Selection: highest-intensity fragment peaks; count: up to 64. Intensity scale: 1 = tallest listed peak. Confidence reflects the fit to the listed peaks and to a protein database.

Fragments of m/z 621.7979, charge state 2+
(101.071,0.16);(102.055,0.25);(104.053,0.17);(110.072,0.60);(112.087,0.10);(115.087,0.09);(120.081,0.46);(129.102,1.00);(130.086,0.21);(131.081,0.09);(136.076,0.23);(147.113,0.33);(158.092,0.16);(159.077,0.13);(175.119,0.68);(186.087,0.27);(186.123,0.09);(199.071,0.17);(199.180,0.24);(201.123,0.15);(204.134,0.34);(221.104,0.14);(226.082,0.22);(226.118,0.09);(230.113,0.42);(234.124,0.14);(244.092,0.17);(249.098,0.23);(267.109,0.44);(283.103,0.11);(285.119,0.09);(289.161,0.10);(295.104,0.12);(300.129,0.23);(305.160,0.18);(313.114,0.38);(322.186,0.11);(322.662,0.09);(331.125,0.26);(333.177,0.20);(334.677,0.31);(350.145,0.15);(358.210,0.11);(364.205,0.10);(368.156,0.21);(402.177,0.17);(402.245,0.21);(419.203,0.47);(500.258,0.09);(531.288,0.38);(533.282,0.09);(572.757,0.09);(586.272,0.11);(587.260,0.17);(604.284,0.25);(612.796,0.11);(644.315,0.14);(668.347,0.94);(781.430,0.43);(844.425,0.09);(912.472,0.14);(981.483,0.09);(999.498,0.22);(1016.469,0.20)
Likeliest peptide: ENSMIHELNR
Confidence: 99%
Chemical formula: C50H83N17O18S
Error: -0.8 ppm
Intensity explained: 40%
Backbone bonds with an ion: 8 of 9
Neutral mass: 1241.581 Da
Fragment annotation: 102.055 a(1), 104.053 Imm-M, 110.072 Imm-H, 112.087 Imm-R-NH3, 158.092 y(1)-NH3, 175.119 y(1), 226.082 b(2)-H2O, 244.092 b(2), 289.161 y(2), 313.114 b(3)-H2O, 331.125 b(3), 334.677 y(5)²⁺, 402.245 y(3), 500.258 y(8)²⁺, 531.288 y(4), 612.796 precursor-H2O²⁺, 668.347 y(5), 781.430 y(6), 912.472 y(7), 999.498 y(8)

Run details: Derived from Drosophila melanogaster. The sample was digested using trypsin. The measurements used Q Exactive as the mass spectrometer and HCD for fragmentation.